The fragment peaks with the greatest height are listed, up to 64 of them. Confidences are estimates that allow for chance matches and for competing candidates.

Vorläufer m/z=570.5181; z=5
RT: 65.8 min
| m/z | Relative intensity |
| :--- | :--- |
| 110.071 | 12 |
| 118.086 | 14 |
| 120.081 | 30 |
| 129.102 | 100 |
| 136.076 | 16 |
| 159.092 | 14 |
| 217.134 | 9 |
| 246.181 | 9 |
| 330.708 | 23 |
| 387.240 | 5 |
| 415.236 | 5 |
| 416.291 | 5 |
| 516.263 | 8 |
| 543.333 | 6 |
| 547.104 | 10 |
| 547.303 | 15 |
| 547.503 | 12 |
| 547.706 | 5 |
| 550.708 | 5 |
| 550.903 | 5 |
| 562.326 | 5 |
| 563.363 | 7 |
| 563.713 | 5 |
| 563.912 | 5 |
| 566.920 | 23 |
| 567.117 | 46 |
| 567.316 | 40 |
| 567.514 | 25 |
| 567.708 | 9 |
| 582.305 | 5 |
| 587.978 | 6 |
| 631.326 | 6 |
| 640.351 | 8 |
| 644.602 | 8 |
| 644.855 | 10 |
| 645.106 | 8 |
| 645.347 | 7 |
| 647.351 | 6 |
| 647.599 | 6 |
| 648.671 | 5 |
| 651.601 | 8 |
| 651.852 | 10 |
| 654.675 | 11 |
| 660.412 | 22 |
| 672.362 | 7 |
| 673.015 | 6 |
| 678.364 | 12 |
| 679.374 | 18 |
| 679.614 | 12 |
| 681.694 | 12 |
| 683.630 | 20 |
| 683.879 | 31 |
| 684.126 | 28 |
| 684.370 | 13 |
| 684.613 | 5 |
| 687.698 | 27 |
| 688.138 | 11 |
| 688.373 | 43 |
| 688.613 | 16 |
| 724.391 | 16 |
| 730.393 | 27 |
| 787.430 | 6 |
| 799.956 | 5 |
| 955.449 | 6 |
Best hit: MRLDRFRDSILRSDEAVKPFGLKV [0.90]
Molecular formula: C126H210N38O35S
Precursor mass error: -0.0 ppm
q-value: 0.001
Taxon: Homo sapiens
Measured neutral mass: 2847.554 Da
Order taken from the database: M1-D4, F6-D14, E15-A16, G21-L22
Peak assignments:
118.086 → y1
120.081 → immonium F
246.181 → y2
330.708 → y6++
415.236 → int PFGL
416.291 → y4
516.263 → b4
543.333 → int PFGLK
563.363 → y5
566.920 → parent-H2O^5
567.117 → parent-NH3^5
567.316 → parent-NH3^5 isotope
567.514 → parent-NH3^5 2nd isotope
587.978 → b14+++
654.675 → b16+++
660.412 → y6
672.362 → b5
687.698 → b17+++
730.393 → b18+++

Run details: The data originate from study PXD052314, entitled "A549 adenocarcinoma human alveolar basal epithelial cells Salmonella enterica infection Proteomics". Organisms in this study: Escherichia coli and Homo sapiens. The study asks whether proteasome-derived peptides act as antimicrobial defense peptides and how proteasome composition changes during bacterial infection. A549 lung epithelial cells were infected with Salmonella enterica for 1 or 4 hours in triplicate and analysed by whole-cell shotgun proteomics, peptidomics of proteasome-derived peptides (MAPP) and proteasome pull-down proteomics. Protease: none. Mass spectrometer Orbitrap Exploris 480, fragmentation HCD.